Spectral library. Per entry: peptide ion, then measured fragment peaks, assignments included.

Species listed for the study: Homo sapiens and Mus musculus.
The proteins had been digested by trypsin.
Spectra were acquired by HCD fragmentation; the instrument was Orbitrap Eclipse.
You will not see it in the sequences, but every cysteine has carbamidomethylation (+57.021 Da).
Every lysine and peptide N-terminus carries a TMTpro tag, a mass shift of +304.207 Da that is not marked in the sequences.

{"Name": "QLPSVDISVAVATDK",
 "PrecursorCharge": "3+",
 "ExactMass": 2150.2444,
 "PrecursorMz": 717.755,
 "mz": [136.08,143.12,159.11,167.08,171.11,175.12,181.47,181.48,183.11,185.09,187.11,201.12,229.12,230.17,233.18,258.14,266.15,298.14,305.21,316.15,322.21,356.72,365.72,381.18,388.29,392.26,397.21,399.19,405.28,406.25,415.26,418.30,433.27,451.32,463.77,472.77,508.34,512.27,518.36,545.35,546.36,563.82,566.35,567.31,572.83,581.29,649.31,667.39,712.43,720.42,730.44,738.43,801.52,811.50,819.49,829.51,837.50,903.51,908.54,944.54,994.48,1057.62,1126.64,1144.65],
 "int": [2.9,4.9,4.1,3.2,5.4,2.3,5.3,4.8,3.0,3.9,5.3,10.5,2.7,4.8,4.3,3.1,3.1,13.7,9.3,3.3,4.4,8.1,4.1,2.3,5.3,2.8,3.9,33.6,3.0,11.0,2.7,3.6,34.4,36.0,2.8,9.0,2.9,3.8,6.8,2.8,100.0,6.8,20.1,6.8,8.5,3.2,4.4,32.4,18.7,6.2,26.0,26.0,3.5,3.9,2.6,25.4,9.5,3.3,6.6,70.1,4.3,5.4,27.1,5.6],
 "annotation": ["","int. VA-28","int. SV-28","int. PS-18","int. VA","","","","int. IS-18","int. PS","int. SV","int. IS","int. DI","","","int. SVA","","int. DIS-18","tag ion","int. DIS","","","","","","","","int. PSVD","a1","","","","b1","y1","","","","int. PSVDI","a2","","b2","","y2","","","","","y3","b4-18","y4-18","b4","y4","a5","b5-18","y5-18","b5","y5","","y6","b6","","b7","b8-18","b8"]}
Posterior probability: 0.99

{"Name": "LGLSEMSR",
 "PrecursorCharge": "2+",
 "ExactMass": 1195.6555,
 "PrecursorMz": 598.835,
 "mz": [158.09,175.12,181.48,199.07,202.12,217.08,219.08,230.17,232.18,233.18,240.13,245.12,262.15,305.21,306.16,348.12,358.15,369.18,376.17,387.19,390.30,393.19,399.27,400.27,418.30,442.23,451.32,475.32,522.23,560.41,588.40,589.83,592.24,609.27,657.43,675.44,722.35,762.35,776.48,779.37,786.47,804.48,892.46,935.52,946.47,949.48,964.49,967.50,1000.49,1005.51,1006.51,1017.52,1018.50,1021.51,1024.52,1035.53,1036.52,1036.61,1038.54,1039.53,1041.54,1063.52,1064.52,1066.53],
 "int": [7.4,23.6,7.7,2.1,2.0,4.7,2.4,3.9,2.5,5.0,1.8,10.6,4.8,7.3,3.1,2.6,1.9,3.8,6.8,2.3,6.1,19.4,2.4,2.5,11.2,1.8,2.6,10.1,2.9,3.6,10.2,4.3,2.4,4.9,5.6,10.3,3.0,3.9,3.8,14.3,4.4,21.1,6.0,3.6,3.1,2.1,6.9,3.7,3.1,1.8,2.1,6.6,25.0,12.6,2.0,85.7,100.0,1.8,42.1,42.9,11.9,2.5,5.3,4.7],
 "annotation": ["y1-17","y1","","","","","","","","","","y2-17","y2","tag ion","","int. SEM","","","y3-17","int. GLSE","a1","y3","","","b1","","","b2","y4","a3","b3","precursor-18^2+","y5-17","y5","b4-18","b4","y6","y7-17","a5","y7","b5-18","b5","","b6","","","","","","","","","","","","","","","","","","","",""]}
Posterior probability: 0.99

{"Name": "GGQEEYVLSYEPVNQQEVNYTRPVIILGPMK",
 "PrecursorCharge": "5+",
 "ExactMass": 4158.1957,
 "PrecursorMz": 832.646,
 "mz": [120.08,136.08,149.56,149.57,149.58,149.59,149.59,149.60,149.60,149.61,149.61,149.62,149.62,149.63,149.63,149.64,149.65,149.66,155.08,169.13,175.12,181.48,197.13,201.12,223.11,230.08,230.17,233.18,259.09,300.15,305.21,311.17,338.68,340.21,388.29,403.20,418.30,419.26,450.32,451.32,484.74,534.27,547.32,564.41,582.36,676.36,678.45,679.41,736.43,760.53,763.39,791.53,802.37,804.40,805.40,849.52,940.47,968.46,1017.59,1067.53,1081.62,1180.62,1202.67,1249.64],
 "int": [8.6,64.8,5.8,5.5,7.2,10.5,17.3,12.4,32.1,46.8,29.8,13.2,17.9,10.1,8.9,5.8,6.6,5.6,6.5,14.9,7.6,78.2,8.6,11.2,13.7,7.8,8.9,5.5,6.6,5.9,12.9,5.8,7.7,19.4,6.0,16.9,5.8,9.0,6.8,68.5,10.6,6.5,22.8,5.4,20.2,32.4,7.4,22.1,30.1,5.6,5.6,5.4,7.4,8.6,100.0,9.5,11.4,52.1,7.1,25.9,6.1,5.5,6.6,7.7],
 "annotation": ["","imm. Y","","","","","","","","","","","","","","","","","int. GP","int. PV-28","","","int. PV","int. LS","","","","","int. EE","","tag ion","int. PVN","","y3^2+","","","","b2","","y1","","","b3","","y2","b4","","y3","y4","","","","","","b5","y5","a6","b6","y15^2+","b7","y16^2+","b8","y18^2+","b9-18"]}
Posterior probability: 0.99

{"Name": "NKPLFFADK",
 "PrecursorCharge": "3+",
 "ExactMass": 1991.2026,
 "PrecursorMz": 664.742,
 "mz": [120.08,149.56,149.56,149.57,149.57,149.58,149.59,149.59,149.60,149.60,149.60,149.61,149.62,149.62,149.62,149.63,149.63,149.64,149.64,149.65,149.66,149.67,179.17,181.48,183.15,230.17,232.18,233.18,290.18,305.22,318.21,388.29,412.29,418.30,419.26,426.28,451.32,517.35,531.35,538.35,548.37,550.39,566.35,635.41,637.39,641.24,666.42,678.42,690.42,771.45,784.45,851.56,916.54,931.52,1047.63,1141.66,1167.63,1171.65,1173.66,1208.77,1415.81,1669.93,1671.94,1811.35],
 "int": [11.9,6.3,5.8,6.9,8.5,13.7,10.1,23.2,26.5,27.5,67.0,71.8,32.5,26.4,28.1,12.8,13.1,8.7,9.1,9.0,6.7,8.6,7.5,100.0,7.6,17.9,6.8,26.2,6.7,36.2,5.7,22.0,6.9,10.3,17.0,18.6,46.7,10.9,8.6,7.2,10.1,7.5,5.5,11.6,10.8,5.6,7.5,6.8,9.7,7.2,11.9,7.8,10.7,9.1,5.9,15.0,7.6,7.2,7.0,6.8,5.7,13.8,11.0,5.7],
 "annotation": ["imm. F","","","","","","","","","","","","","","","","","","","","","","","","","","","","","tag ion","","","","","b1","b2^2+","y1","","b4^2+","","","","y2","","y3","","","b6^2+","","b8^2+","y4","b2","","y5","","y7","","","","b5","","","",""]}
Posterior probability: 0.99